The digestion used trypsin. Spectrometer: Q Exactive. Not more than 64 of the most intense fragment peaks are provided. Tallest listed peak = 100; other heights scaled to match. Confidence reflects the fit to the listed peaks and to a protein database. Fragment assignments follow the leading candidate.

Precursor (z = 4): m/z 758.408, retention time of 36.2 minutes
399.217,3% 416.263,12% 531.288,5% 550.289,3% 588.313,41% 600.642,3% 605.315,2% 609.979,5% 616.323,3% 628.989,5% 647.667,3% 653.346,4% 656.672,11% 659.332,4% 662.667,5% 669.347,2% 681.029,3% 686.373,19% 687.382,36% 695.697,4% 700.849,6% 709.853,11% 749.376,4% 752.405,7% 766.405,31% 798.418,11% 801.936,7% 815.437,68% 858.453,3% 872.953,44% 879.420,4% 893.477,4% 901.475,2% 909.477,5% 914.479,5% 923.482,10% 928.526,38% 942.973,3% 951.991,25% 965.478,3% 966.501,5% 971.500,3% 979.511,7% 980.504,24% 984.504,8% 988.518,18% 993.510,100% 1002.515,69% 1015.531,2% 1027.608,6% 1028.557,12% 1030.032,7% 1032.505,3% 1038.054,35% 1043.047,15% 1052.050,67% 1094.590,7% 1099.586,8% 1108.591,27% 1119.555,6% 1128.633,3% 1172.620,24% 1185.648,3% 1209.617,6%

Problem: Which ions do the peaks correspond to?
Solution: y8-H2O²⁺ = 399.217, y4 = 416.263, y5 = 531.288, y6 = 588.313, b10²⁺ = 659.332, y7 = 687.382, b11-H2O²⁺ = 700.849, b11²⁺ = 709.853, b12²⁺ = 766.405, y8-NH3 = 798.418, y8 = 815.437, b14²⁺ = 872.953, b15-H2O²⁺ = 914.479, b15²⁺ = 923.482, y9 = 928.526, b16²⁺ = 951.991, b17-H2O²⁺ = 993.510, b17²⁺ = 1002.515, b18-H2O²⁺ = 1043.047, b18²⁺ = 1052.050, b19-H2O²⁺ = 1099.586, b19²⁺ = 1108.591, y11 = 1128.633, b20²⁺ = 1172.620, y12 = 1185.648

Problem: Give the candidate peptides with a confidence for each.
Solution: ERIEQYNREVTIVNTGTVLQVGDGIAR
Conf.: firm

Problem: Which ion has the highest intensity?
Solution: For m/z 993.510, the assignment is b17-H2O²⁺: the first 17 residues (ERIEQYNREVTIVNTGT), charge 2+ after loss of water.

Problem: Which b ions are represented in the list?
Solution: b10, b11, b12, b14, b15, b16, b17, b18, b19 and b20.